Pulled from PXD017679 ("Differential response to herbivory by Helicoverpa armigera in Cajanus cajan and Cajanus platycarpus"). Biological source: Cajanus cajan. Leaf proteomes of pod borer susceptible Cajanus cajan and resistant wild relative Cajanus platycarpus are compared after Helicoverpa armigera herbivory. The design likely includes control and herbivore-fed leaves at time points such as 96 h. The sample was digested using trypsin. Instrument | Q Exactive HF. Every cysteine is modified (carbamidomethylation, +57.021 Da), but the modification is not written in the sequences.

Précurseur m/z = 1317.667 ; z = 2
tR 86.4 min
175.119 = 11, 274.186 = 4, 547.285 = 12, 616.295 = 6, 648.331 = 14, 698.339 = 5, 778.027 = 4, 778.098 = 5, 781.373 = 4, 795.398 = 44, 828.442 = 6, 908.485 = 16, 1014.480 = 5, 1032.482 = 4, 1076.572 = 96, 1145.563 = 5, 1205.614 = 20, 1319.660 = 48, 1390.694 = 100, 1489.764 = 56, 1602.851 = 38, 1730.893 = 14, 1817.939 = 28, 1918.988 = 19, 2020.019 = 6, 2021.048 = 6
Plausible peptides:
1. LSTDPTTTSQLVANEPAIFTGSEVR 99%
Formula: C113H184N30O42 | Monoisotopic mass: 2633.3184 Da | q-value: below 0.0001 | From protein: Mitochondrial-processing peptidase subunit beta (KK1_030138, A0A151S069) | Species: Cajanus cajan | Observed mass: 2633.319 Da | Residues whose order the peaks leave open: L1-T6, P16-A17, G21-E23
Matched peaks:
y1 +R 175.119
y2 +V 274.186
y5 +GSE 547.285
y6 +T 648.331
y7 +F 795.398
y8 +I 908.485
y10 +PA 1076.572
y11 +E 1205.614
y12 +N 1319.660
y13 +A 1390.694
y14 +V 1489.764
y15 +L 1602.851
y16 +Q 1730.893
y17 +S 1817.939
y18 +T 1918.988
y19 +T 2020.019
b10 1032.482
b11 +L 1145.563
b7-H2O 698.339
b10-H2O 1014.480
internal PTTTSQ 616.295